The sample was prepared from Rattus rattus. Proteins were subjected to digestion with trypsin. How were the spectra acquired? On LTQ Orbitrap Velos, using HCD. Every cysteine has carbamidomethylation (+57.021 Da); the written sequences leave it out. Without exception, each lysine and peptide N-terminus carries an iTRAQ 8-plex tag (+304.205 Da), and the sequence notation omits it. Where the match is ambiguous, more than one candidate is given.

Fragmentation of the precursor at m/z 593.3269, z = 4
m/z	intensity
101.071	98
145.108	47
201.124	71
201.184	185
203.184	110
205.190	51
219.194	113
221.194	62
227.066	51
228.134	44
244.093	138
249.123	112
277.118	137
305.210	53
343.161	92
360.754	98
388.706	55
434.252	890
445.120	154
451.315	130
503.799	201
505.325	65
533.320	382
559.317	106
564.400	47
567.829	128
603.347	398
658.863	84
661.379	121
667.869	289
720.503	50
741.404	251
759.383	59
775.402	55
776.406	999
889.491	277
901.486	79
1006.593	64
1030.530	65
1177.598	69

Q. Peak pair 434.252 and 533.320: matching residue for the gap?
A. The observed gap, 99.068, agrees with the residue mass of valine (V), 99.068.

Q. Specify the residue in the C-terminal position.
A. Lysine, i.e. K.

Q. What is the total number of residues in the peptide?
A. The peptide has 15 residues.

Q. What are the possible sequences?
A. EVQDLFEAQGNDRLK (confidence 0.99)

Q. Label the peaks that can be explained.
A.
101.07	imm Q
228.13	internal VQ
244.09	internal QD
249.12	internal FE-CO
277.12	internal FE
305.21	intact tag
343.16	internal VQD
360.75	y3++
434.25	b1
451.32	y1
503.80	y6++
505.33	a2
533.32	b2
559.32	y7-NH3++
564.40	y2
567.83	y7++
603.35	y8++
658.86	y9-H2O++
661.38	b3
667.87	y9++
720.50	y3
741.40	y10++
759.38	b4-NH3
776.41	b4
889.49	b5
1006.59	y6